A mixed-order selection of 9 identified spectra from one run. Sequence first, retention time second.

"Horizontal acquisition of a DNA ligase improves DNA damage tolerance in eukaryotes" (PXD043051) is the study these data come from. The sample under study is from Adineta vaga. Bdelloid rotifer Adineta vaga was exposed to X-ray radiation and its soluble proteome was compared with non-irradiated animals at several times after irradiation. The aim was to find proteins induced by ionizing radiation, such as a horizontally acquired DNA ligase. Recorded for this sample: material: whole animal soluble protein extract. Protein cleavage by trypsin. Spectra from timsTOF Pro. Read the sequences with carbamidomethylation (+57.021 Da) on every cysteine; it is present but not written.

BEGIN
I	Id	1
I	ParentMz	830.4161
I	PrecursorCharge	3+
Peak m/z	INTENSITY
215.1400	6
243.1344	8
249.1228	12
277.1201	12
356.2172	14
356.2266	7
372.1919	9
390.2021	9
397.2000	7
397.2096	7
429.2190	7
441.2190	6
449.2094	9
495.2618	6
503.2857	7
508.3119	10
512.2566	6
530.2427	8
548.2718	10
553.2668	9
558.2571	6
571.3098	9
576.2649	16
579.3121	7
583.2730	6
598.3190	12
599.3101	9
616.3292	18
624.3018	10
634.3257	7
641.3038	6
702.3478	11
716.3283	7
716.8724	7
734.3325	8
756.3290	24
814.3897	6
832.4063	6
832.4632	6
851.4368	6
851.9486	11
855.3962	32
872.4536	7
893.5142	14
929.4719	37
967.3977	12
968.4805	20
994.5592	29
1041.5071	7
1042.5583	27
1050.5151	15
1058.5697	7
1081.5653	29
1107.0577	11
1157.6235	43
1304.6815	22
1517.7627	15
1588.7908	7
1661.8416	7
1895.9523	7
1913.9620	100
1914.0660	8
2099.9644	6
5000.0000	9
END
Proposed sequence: EFLGEPDLASYSVLIVDEAHER
Chance of being right: 0.99
Peak identities:
ion	m/z
y17	1913.96
y7	855.40
y9	1081.57
y6	756.33
y8	968.48
b5	576.26
y19++	1050.52
y13	1517.76
b2	277.12
a2	249.12
y20++	1107.06
a5	548.27
b3-H2O	372.19
b3	390.20
y14	1588.79
b4-H2O	429.22
LGEP internal	397.21
y17-H2O	1895.95
y11++	634.33
y15++	851.44
y5	641.30
y4	512.26
y3	441.22
b5-H2O	558.26
Eluted at 87.6 min

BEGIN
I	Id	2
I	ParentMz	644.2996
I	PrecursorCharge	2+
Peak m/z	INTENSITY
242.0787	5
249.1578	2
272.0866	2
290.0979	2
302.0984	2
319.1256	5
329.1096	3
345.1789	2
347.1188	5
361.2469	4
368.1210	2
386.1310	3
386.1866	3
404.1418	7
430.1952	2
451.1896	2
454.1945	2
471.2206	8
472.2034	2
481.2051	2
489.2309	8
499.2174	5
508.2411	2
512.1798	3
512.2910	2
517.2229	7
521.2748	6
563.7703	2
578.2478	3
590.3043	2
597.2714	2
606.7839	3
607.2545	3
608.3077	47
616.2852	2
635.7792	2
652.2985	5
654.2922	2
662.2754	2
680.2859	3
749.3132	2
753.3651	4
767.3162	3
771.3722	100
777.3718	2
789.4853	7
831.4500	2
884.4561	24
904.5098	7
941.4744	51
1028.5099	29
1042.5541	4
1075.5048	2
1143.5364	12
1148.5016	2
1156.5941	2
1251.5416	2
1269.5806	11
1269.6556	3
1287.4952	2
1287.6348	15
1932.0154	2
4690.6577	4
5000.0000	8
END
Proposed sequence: GSDSGLYSCTLK
Chance of being right: 0.99
Peak identities:
ion	m/z
y6	771.37
y8	941.47
y5	608.31
y9	1028.51
y7	884.46
y10	1143.54
a6	489.23
b5	404.14
b6	517.22
y4	521.27
b4	347.12
b3-H2O	242.08
a4	319.13
a7	652.30
b6-H2O	499.22
y6-H2O	753.37
y3	361.25
b5-H2O	386.13
b4-H2O	329.11
y6++	386.19
b7	680.29
YSCT internal	512.18
b8	767.32
y11-H2O++	606.78
SDS internal	290.10
y5-H2O	590.30
b7-H2O	662.28
precursor-NH3++	635.78
SDS-H2O internal	272.09
b8-H2O	749.31
Eluted at 30.7 min

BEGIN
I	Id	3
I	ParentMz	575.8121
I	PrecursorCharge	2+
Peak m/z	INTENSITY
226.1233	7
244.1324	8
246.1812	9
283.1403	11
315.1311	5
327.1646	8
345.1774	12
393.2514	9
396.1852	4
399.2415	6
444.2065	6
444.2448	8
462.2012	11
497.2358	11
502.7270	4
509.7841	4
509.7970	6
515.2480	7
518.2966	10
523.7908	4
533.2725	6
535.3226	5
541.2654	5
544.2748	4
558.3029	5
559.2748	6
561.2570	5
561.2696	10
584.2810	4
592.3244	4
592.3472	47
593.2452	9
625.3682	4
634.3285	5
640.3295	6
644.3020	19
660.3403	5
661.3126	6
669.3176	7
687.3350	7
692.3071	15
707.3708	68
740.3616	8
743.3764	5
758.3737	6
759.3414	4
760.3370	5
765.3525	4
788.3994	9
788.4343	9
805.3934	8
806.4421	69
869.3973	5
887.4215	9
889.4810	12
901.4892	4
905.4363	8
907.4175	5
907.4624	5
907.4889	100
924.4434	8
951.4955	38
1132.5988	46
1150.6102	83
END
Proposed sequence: DKTVDGAAFVK
Chance of being right: 0.99
Peak identities:
ion	m/z
y9	907.49
precursor	1150.61
y8	806.44
y7	707.37
y6	592.35
y9-H2O	889.48
b3	345.18
y10++	518.30
y8-H2O	788.43
y3	393.25
b9-H2O	887.42
y2	246.18
b2	244.13
b4	444.24
b8-H2O	740.36
b3-H2O	327.16
b9	905.44
b7	687.34
b7-H2O	669.32
b8	758.37
b5	559.27
b5-H2O	541.27
DGAA internal	315.13
y5	535.32
y10-NH3++	509.78
Eluted at 23.9 min

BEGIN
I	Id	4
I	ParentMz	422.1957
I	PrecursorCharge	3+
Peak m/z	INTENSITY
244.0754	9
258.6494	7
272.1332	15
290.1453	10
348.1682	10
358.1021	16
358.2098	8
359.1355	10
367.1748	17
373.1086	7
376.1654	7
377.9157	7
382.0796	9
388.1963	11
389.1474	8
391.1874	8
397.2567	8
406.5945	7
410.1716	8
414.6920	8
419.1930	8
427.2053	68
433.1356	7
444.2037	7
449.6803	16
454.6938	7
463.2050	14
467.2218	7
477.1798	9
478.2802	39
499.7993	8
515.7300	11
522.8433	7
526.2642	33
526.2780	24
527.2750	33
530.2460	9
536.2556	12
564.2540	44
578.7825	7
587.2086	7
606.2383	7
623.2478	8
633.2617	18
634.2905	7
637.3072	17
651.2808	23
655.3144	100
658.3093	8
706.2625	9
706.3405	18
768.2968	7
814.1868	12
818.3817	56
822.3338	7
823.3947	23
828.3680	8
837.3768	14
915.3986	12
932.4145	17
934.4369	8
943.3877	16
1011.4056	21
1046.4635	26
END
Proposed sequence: AFNNYEVHDR
Chance of being right: 0.99
Peak identities:
ion	m/z
y5	655.31
y3	427.21
y6	818.38
y8	1046.46
y4	526.28
y5-H2O	637.31
y7	932.41
y2-H2O	272.13
y7-NH3	915.40
y2	290.15
y3-NH3	410.17
Eluted at 15.4 min

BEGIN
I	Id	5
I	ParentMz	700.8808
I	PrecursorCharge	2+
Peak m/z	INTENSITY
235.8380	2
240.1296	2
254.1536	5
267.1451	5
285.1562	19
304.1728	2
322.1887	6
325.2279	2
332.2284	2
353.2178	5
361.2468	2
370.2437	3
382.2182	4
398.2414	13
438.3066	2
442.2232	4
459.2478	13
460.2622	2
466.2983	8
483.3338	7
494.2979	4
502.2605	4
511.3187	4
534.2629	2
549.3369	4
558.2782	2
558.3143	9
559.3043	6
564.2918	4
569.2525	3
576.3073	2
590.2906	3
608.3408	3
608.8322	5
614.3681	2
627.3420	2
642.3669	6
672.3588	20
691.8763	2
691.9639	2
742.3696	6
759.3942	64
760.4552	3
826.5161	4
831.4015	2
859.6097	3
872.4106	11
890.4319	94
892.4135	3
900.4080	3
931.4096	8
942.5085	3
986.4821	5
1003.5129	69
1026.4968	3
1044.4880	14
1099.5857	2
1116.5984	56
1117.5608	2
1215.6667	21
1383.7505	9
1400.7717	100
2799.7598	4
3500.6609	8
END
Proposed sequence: GQVLLMSNVHFR
Chance of being right: 0.99
Peak identities:
ion	m/z
y7	890.43
y8	1003.51
y6	759.39
y9	1116.60
y10	1215.67
y5	672.36
b3	285.16
b4	398.24
y3	459.25
y7-H2O	872.41
y4	558.31
y2	322.19
b6	642.37
y6-NH3	742.37
b3-H2O	267.15
y8-NH3	986.48
y8++	502.26
b5-NH3	494.30
b5	511.32
y3-NH3	442.22
y10++	608.34
a4	370.24
b9	942.51
a6	614.37
y9-NH3	1099.59
precursor-H2O++	691.88
Eluted at 48.5 min

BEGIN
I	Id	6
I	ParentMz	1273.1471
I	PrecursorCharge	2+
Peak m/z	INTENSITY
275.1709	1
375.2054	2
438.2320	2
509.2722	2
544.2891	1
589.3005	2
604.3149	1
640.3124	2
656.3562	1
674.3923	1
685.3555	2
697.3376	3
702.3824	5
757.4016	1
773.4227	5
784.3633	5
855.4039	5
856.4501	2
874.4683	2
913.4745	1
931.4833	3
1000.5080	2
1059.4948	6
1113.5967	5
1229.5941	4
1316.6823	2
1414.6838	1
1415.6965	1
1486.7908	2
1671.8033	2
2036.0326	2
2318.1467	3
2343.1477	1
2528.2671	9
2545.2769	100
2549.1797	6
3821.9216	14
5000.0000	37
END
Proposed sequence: LNFIDVATGSLGQGLGFASGMAYAGK
Chance of being right: 0.99
Peak identities:
ion	m/z
precursor	2545.28
y11	1059.49
y9	855.40
b7	773.42
y8	784.36
b6	702.38
b11-H2O	1113.60
y13	1229.59
b9	931.48
y24	2318.15
y7	697.34
b6-NH3	685.36
y5	509.27
b8-H2O	856.45
b8	874.47
b3	375.21
y18	1671.80
y4	438.23
b10-H2O	1000.51
b13	1316.68
b15	1486.79
y6	640.31
y15 isotope	1415.70
y3	275.17
b9-H2O	913.47
y15	1414.68
a6	674.39
Eluted at 96.4 min

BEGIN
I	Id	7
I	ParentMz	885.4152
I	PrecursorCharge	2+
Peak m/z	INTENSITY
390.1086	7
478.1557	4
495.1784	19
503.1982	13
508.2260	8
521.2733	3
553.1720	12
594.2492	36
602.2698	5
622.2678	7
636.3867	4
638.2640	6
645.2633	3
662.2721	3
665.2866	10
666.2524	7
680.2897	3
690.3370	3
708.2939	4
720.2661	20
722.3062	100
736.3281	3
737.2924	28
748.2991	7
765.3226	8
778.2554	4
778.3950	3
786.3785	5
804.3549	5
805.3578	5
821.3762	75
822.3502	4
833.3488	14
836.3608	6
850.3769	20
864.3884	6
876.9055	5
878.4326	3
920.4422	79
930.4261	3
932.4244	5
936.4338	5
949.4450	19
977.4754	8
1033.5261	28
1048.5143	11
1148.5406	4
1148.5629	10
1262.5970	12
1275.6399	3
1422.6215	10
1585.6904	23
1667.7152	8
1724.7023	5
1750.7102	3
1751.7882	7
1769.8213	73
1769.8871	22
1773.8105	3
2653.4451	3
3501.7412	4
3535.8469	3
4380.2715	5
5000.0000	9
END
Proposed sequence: LAYCNDIVVGAVCCR
Chance of being right: 0.99
Peak identities:
ion	m/z
y6	722.31
y8	920.44
y7	821.38
precursor	1769.82
y4	594.25
y9	1033.53
b6	737.29
y13	1585.69
b6-NH3	720.27
b7	850.38
y3	495.18
b8	949.45
b7-NH3	833.35
y11	1262.60
YCND internal	553.17
b9	1048.51
y12	1422.62
y5	665.29
y10	1148.56
b4	508.23
b5	622.27
CND internal	390.11
b8-NH3	932.42
precursor-NH3++	876.91
y7-NH3	804.35
y3-NH3	478.16
b12	1275.64
Eluted at 55.4 min

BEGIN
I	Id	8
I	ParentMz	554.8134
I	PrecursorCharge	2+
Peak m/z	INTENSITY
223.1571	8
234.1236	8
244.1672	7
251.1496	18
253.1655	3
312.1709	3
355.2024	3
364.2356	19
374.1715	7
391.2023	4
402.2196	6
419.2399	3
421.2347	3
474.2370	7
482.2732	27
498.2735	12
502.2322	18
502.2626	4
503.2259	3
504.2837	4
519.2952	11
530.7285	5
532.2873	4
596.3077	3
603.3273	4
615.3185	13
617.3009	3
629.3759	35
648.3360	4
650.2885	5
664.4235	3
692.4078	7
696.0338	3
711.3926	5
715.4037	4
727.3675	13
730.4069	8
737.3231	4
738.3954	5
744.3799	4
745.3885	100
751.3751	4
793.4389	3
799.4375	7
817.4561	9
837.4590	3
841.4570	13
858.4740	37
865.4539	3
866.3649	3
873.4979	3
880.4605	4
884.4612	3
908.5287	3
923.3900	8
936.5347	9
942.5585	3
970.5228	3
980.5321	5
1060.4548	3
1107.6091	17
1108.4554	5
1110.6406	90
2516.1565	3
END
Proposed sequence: IHIPEFQPK
Chance of being right: 0.99
Peak identities:
ion	m/z
y6	745.39
y7	858.47
b3	364.24
PEFQ internal	502.23
b2	251.15
y7-NH3	841.46
y6-H2O	727.37
y8++	498.27
y4	519.30
a2	223.16
y2	244.17
PEF internal	374.17
y4-NH3	502.26
y5	648.34
b7	865.45
y3-NH3	355.20
y7-NH3++	421.23
a7	837.46
Eluted at 38.5 min

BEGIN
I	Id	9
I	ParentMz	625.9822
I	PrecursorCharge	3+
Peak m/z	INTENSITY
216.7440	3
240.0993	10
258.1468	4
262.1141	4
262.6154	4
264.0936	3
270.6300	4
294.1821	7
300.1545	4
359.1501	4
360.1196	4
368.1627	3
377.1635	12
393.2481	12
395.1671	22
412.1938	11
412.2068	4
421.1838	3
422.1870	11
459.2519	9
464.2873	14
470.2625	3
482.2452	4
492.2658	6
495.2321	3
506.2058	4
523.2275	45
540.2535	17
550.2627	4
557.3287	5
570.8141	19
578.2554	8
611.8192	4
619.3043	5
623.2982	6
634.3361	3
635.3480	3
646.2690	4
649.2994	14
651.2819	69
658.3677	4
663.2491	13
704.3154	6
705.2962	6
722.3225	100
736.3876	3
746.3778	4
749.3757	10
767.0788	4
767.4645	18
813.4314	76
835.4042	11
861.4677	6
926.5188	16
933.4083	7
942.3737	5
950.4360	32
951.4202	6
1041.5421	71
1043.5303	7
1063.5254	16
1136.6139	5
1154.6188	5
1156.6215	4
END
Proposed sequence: HEQQQALDLWYAVFK
Chance of being right: 0.99
Peak identities:
ion	m/z
b6	722.32
y6	813.43
y8	1041.54
b5	651.28
b4	523.23
b8	950.44
b3	395.17
y7	926.52
b9	1063.53
y4	464.29
b3-H2O	377.16
y3	393.25
b7	835.40
y2	294.18
b8-NH3	933.41
b6-NH3	705.30
b6-H2O	704.32
y9	1154.62
y9-H2O	1136.61
ALD internal	300.15
b4++	262.11
b4-NH3	506.21
a4	495.23
Eluted at 80.2 min